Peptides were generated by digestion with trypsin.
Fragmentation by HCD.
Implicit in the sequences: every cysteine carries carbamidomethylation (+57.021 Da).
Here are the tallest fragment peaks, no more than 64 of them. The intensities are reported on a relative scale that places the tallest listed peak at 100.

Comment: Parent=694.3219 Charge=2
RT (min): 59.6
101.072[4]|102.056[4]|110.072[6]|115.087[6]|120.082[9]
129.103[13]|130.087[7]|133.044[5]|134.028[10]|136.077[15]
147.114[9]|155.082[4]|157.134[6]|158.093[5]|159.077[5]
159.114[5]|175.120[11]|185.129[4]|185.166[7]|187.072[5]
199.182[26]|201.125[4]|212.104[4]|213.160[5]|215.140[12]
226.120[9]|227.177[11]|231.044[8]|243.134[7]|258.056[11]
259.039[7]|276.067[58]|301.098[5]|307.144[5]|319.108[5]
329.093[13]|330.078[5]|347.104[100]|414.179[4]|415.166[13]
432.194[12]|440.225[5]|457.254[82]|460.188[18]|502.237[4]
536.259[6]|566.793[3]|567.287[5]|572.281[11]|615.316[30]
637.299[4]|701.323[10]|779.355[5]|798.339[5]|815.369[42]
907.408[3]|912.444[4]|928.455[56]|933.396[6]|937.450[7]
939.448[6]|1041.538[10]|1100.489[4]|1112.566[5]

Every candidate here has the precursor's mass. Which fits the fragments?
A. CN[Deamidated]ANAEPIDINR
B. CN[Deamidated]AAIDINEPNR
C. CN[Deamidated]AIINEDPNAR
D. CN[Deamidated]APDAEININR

C, i.e. CN[Deamidated]AIINEDPNAR.

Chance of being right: 99%
Fragment ions: 102.056 -> immonium E, 133.044 -> a1, 157.134 -> int AI-CO, 158.093 -> y1-NH3, 159.077 -> int N[Deamidated]A-CO, 175.120 -> y1, 185.129 -> int AI, 187.072 -> int N[Deamidated]A, 199.182 -> int II-CO, 212.104 -> int PN, 227.177 -> int II, 258.056 -> b2-H2O, 259.039 -> b2-NH3, 276.067 -> b2, 319.108 -> a3, 329.093 -> b3-H2O, 330.078 -> b3-NH3, 347.104 -> b3, 432.194 -> a4, 440.225 -> y4-NH3, 457.254 -> y4, 460.188 -> b4, 572.281 -> y5, 701.323 -> y6, 815.369 -> y7, 928.455 -> y8, 1041.538 -> y9, 1112.566 -> y10